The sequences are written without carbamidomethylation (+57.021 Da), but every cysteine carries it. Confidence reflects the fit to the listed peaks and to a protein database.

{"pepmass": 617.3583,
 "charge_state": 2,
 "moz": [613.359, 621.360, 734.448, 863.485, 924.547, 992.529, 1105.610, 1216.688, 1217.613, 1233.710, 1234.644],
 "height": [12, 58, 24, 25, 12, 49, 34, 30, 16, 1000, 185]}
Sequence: KLEEIPK(hib)YK 40% / something else 60%
Measured neutral mass: 1232.702 Da
Annotation:
- 621.36: y4
- 734.45: y5
- 863.49: y6
- 992.53: y7
- 1105.61: y8
- 613.36: b5
- 924.55: b7
- 1233.71: p

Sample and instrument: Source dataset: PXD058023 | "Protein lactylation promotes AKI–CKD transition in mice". The sample derives from Mus musculus. Kidney tissue ground in liquid nitrogen and lysed in 8 M urea with deacetylase inhibitors (NAM, TSA). Proteins reduced with DTT, alkylated with iodoacetamide and digested with trypsin. Lactyl-lysine peptides enriched, analysed by LC-MS/MS on a timsTOF Pro. Sample conditions: material: kidney. The protease used was trypsin. Measurements were performed with timsTOF Pro as the instrument. Processing: isotope clusters collapsed and converted to charge 1; other peaks left as measured.